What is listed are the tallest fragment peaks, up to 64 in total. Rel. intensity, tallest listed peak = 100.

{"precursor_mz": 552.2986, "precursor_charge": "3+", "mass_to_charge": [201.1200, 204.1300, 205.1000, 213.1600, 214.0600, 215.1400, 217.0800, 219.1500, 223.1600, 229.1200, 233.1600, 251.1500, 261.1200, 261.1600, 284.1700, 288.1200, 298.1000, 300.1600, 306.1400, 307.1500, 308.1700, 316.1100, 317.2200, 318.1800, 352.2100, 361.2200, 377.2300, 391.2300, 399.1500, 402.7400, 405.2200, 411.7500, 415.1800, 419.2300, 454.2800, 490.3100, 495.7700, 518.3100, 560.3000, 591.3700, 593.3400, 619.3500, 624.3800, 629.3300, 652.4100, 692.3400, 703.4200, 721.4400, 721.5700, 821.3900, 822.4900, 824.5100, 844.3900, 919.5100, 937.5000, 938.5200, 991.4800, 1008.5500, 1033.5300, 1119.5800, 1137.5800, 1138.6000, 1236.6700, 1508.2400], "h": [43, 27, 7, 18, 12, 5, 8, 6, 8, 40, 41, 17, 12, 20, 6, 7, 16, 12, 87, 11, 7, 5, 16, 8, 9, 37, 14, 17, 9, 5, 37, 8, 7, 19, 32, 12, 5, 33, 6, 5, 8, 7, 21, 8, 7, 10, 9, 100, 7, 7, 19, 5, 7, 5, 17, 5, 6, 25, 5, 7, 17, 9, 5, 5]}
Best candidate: TGFIVEADTPGIHIGK (0.99)
Elemental formula: C75H119N19O23
Calculated monoisotopic mass: 1653.8726 Da
Mass error: +0.8 ppm
Species: Rattus norvegicus
Order taken from the database: T1-F3, G11-I12, I14-K16
Peak annotations: int IV = 213.1600, int VE = 229.1200, int IH = 251.1500, int FI = 261.1600, int ADT = 288.1200, b3 = 306.1400, int GIH = 308.1700, y3 = 317.2200, int GFI = 318.1800, y7++ = 361.2200, y8-H2O++ = 402.7400, y8++ = 411.7500, int VEAD = 415.1800, b4 = 419.2300, y4 = 454.2800, y10-H2O++ = 495.7700, int PGIHI = 518.3100, y11-H2O++ = 560.3000, y6 = 624.3800, b6-H2O = 629.3300, y7 = 721.4400, y8 = 822.4900, y9-H2O = 919.5100, y9 = 937.5000, y10 = 1008.5500, y11-H2O = 1119.5800, y11 = 1137.5800, y12 = 1236.6700

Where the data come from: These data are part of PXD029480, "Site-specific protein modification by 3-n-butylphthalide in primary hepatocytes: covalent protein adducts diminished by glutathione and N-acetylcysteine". The sample originates from Rattus norvegicus. The study compares the hepatotoxicity of 3-n-butylphthalide and its major metabolites in primary human and rat hepatocytes, and maps covalent protein adducts formed by the reactive metabolite 3-OH-NBP. It also tests whether glutathione or N-acetylcysteine reduces these adducts. The single deposited run appears to be a control sample from rat hepatocytes. Protease: trypsin. Instrument = Q Exactive HF-X.